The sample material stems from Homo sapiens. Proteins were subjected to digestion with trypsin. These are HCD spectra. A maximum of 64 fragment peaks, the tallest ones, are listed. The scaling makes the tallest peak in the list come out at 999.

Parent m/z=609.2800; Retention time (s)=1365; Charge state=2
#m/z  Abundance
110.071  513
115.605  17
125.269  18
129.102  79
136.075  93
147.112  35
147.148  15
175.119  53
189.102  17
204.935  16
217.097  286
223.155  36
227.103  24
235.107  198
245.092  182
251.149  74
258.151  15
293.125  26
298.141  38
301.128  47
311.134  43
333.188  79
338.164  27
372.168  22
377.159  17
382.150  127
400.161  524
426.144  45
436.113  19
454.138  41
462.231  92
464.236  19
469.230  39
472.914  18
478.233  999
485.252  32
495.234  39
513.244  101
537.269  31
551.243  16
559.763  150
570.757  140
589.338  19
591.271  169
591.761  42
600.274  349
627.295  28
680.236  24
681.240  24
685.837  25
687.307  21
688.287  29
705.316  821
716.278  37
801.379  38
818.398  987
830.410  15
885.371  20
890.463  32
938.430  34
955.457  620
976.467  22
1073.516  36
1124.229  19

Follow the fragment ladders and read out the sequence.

The precursor has m/z 609.2800 and charge 2+, which gives a neutral mass of 1216.545 Da.

y ladder as read from the C-terminus, with water plus a proton (19.018) as the base:
y1 175.119: +156.101 = R
y3 333.188: +158.069 = a gap (could be A + S, or G + T, in either order)
y4 462.231: +129.043 = E
y5 591.271: +129.040 = E
y6 705.316: +114.045 = N
y7 818.398: +113.082 = L/I
y8 955.457: +137.059 = H
From the last y ion to the intact peptide (MH+): 262.10 = a gap (could be D + F, or M + M, in either order)

Reading from the N-terminal end, the b series starts at a proton (1.007):
b 400.161: +399.154 = a stretch of undetermined residues
b 513.244: +113.083 = L/I
b 885.371: +372.127 = a stretch of undetermined residues
Step from the final b ion to the whole peptide (MH+ - H2O): 314.17 = a gap (could be K + W, in either order)

These singly charged ions give only part of the sequence: (262.10 Da)HLNEE(158.069 Da)R. Leu and Ile weigh the same, so both are written L.

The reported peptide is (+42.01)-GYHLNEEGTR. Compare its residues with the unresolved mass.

262.10: (+42.01)-GY, 262.095 by calculation
158.069: GT, 158.069 by calculation
Its calculated mass is 1216.547 Da, and the precursor gives 1216.545.

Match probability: 0.99
Fragment assignments: 110.071 H immonium, 136.075 Y immonium, 175.119 y1+, 223.155 internal HL-CO, 235.107 a2+, 245.092 b2-H2O+, 251.149 internal HL, 301.128 internal YH, 333.188 y3+, 372.168 a3+, 382.150 b3-H2O+, 400.161 b3+, 462.231 y4+, 469.230 y8-H2O++, 478.233 y8++, 485.252 a4+, 495.234 b4-H2O+, 513.244 b4+, 559.763 y9++, 591.271 y5+, 600.274 precursor-H2O++, 687.307 y6-H2O+, 688.287 y6-NH3+, 705.316 y6+, 801.379 y7-NH3+, 818.398 y7+, 885.371 b7+, 938.430 y8-NH3+, 955.457 y8+